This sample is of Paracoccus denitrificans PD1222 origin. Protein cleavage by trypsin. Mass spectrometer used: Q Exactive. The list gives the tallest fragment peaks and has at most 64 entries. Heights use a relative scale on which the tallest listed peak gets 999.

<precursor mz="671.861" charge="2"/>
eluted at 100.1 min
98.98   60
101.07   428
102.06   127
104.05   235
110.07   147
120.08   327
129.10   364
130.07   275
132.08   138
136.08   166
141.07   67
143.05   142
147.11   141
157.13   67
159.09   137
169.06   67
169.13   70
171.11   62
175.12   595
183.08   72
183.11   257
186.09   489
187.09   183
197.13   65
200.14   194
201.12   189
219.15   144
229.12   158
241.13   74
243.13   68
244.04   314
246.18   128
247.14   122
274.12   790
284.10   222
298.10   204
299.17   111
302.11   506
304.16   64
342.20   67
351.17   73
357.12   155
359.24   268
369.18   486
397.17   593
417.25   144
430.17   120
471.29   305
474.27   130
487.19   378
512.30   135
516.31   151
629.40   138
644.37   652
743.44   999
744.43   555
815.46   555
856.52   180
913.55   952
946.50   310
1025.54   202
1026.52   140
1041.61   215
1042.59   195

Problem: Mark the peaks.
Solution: 101.07 (Q immonium), 159.09 (W immonium), 175.12 (y1), 274.12 (a2), 284.10 (b2-18), 299.17 (QGI internal), 302.11 (b2), 342.20 (LDL internal), 359.24 (y3), 430.17 (b3), 474.27 (y4), 487.19 (b4), 512.30 (y10-18^2), 644.37 (y6), 743.44 (y7), 913.55 (y9), 1041.61 (y10)

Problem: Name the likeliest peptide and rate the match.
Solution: DWQGIVGLDLAR - 99%

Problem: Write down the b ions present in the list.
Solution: b2, b3 and b4.

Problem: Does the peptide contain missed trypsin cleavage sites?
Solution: No.

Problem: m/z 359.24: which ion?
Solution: m/z 359.24 is assigned as y3, that is, the last 3 residues (LAR), charge 1+.

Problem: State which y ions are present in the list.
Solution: y1, y3, y4, y6, y7, y9 and y10.